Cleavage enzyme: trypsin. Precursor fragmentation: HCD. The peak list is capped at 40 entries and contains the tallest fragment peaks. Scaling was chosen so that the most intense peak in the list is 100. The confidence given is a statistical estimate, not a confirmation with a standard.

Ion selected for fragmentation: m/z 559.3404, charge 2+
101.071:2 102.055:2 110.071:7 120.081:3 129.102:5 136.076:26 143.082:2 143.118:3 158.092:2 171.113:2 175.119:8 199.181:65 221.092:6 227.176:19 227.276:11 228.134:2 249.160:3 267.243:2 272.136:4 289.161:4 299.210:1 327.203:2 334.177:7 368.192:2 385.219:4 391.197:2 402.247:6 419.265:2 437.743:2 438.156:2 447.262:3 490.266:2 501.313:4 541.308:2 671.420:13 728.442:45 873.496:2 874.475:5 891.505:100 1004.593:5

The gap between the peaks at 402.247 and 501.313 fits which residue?
It works out to 99.066, which fits valine (V) (residue mass 99.068).

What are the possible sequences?
LIYGLGVINR
Reliability: near certain, 99%

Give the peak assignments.
- imm Y, 136.076
- internal GL-CO, 143.118
- y1-NH3, 158.092
- internal GL, 171.113
- y1, 175.119
- a2, 199.181
- internal YG, 221.092
- b2, 227.176
- internal IN, 228.134
- y2-NH3, 272.136
- y2, 289.161
- internal VIN, 327.203
- internal IYG, 334.177
- y3-NH3, 385.219
- internal YGLG, 391.197
- y3, 402.247
- a4, 419.265
- y8-NH3++, 437.743
- b4, 447.262
- y4, 501.313
- y5-NH3, 541.308
- y6, 671.420
- y7, 728.442
- y8-NH3, 874.475
- y8, 891.505
- y9, 1004.593

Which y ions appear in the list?
y1, y2, y3, y4, y6, y7, y8 and y9.

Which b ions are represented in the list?
b2 and b4.